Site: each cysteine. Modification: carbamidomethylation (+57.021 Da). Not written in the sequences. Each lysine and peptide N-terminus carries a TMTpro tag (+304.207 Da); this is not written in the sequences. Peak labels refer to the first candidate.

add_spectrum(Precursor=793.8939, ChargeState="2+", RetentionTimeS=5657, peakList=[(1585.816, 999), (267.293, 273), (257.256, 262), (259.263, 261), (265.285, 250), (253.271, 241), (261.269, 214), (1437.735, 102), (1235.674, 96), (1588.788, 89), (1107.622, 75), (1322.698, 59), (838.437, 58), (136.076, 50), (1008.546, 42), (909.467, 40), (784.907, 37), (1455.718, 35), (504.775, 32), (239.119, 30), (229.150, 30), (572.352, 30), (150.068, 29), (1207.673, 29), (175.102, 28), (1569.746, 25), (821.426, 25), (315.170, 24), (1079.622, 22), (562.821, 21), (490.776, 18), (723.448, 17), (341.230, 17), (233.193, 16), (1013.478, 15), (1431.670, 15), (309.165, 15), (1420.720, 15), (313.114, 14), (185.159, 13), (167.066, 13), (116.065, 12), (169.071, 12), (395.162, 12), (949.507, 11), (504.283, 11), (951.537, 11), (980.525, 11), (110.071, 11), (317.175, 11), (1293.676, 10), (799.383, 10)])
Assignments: [(838.437, "b4"), (909.467, "b5 +A"), (1008.546, "b6 +V"), (504.775, "b6^2+"), (1107.622, "b7 +V"), (1235.674, "b8 +Q"), (1322.698, "b9 +S"), (1437.735, "b10 +D"), (1420.720, "b10-17"), (1079.622, "a7"), (1207.673, "a8")]
Best candidate: RFDDAVVQSDM
Probability: 0.85
Modified residues: only the fixed ones; Theoretical neutral mass: 1585.7731 Da; Precursor mass error: +0.1 ppm; Cleavages seen: 7 of 10; Measured neutral mass: 1585.773 Da; Stretches of unproven order: R1-D4

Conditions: Source species: Cricetulus griseus. Conditions of this sample: run type: fraction series; strain: CHO-K1 GS; material: cells; extract: tryptic peptides, high pH reversed-phase fraction; fraction: fraction 1. The protein sample was treated with trypsin for digestion. The peptides were measured on timsTOF Pro.